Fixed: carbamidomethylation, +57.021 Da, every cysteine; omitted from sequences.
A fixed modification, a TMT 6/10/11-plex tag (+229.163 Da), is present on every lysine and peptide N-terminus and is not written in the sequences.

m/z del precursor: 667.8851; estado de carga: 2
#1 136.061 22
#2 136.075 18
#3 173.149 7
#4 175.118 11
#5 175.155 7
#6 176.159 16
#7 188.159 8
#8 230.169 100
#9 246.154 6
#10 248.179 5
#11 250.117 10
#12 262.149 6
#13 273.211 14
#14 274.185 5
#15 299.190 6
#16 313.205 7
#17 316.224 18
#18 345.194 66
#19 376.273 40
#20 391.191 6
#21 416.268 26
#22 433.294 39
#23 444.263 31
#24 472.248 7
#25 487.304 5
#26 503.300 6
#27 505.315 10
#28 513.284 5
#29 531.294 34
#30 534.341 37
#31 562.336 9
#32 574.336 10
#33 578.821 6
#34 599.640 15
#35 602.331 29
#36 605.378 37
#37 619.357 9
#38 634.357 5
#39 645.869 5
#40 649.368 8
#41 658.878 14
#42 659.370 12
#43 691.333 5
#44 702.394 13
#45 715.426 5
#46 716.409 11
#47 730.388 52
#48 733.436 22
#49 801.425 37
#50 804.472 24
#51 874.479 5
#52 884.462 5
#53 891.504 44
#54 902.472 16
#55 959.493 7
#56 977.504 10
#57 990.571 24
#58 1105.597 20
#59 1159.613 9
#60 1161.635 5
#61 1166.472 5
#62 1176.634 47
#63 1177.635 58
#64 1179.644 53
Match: DVSAQATGK 0.99
Modified residues: only the fixed ones; Precursor mass error: -3.8 ppm; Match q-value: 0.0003; Protein match: Alanine--tRNA ligase, cytoplasmic (AARS1, P49588); Taxon: Homo sapiens; Precursor neutral mass: 1333.756 Da
Explained peaks: 376.273 is y1 +K | 433.294 is y2 +G | 534.341 is y3 +T | 605.378 is y4 +A | 733.436 is y5 +Q | 804.472 is y6 +A | 891.504 is y7 +S | 990.571 is y8 +V | 345.194 is b1 +D | 444.263 is b2 +V | 531.294 is b3 +S | 602.331 is b4 +A | 730.388 is b5 +Q | 801.425 is b6 +A | 902.472 is b7 +T | 959.493 is b8 +G | 715.426 is y5-H2O | 716.409 is y5-NH3 | 874.479 is y7-NH3 | 513.284 is b3-H2O | 884.462 is b7-H2O | 416.268 is a2 | 503.300 is a3 | 574.336 is a4 | 702.394 is a5 | 658.878 is parent-H2O++ | 659.370 is parent-NH3++ | 230.169 is whole tag

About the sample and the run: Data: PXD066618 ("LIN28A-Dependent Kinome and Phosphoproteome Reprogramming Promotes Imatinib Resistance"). This one is from Homo sapiens. Digestion enzyme: trypsin. Fragmentation was carried out by HCD, with Q Exactive Plus as the instrument.